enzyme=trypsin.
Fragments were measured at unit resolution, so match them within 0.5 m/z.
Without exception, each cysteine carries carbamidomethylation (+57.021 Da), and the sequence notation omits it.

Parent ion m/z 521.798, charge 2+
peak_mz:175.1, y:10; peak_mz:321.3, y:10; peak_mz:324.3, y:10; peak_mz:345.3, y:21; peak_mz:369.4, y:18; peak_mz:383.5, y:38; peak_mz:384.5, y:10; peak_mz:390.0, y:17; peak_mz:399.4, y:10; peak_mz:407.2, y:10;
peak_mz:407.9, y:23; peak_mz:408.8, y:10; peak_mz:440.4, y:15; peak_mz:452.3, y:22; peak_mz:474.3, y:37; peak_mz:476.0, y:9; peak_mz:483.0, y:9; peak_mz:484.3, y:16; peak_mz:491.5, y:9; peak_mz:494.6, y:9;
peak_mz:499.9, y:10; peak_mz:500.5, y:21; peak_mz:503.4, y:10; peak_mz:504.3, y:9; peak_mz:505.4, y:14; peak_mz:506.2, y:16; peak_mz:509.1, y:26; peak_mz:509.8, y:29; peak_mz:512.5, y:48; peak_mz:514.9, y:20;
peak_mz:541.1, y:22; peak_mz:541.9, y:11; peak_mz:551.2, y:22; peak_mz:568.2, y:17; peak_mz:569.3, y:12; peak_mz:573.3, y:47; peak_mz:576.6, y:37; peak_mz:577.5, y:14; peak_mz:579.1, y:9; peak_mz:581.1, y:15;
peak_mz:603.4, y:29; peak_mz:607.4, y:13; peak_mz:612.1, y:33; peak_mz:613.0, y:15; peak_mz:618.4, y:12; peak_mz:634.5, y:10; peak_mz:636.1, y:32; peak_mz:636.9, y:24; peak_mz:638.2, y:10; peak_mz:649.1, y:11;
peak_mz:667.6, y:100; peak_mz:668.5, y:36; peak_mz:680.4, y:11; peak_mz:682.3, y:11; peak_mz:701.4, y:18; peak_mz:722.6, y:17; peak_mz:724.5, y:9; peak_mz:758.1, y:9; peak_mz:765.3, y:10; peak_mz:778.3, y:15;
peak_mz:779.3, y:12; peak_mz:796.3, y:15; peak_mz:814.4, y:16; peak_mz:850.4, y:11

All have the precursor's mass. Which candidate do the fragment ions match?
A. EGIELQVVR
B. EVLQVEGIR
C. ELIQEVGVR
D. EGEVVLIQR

B - EVLQVEGIR.

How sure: 99%
Peak labels: 175.1 [y1], 324.3 [b3-18], 345.3 [y3], 407.9 [y7^2+], 452.3 [b4-18], 474.3 [y4], 512.5 [p-18^2+], 573.3 [y5], 680.4 [b6-18], 701.4 [y6], 814.4 [y7], 850.4 [b8-18]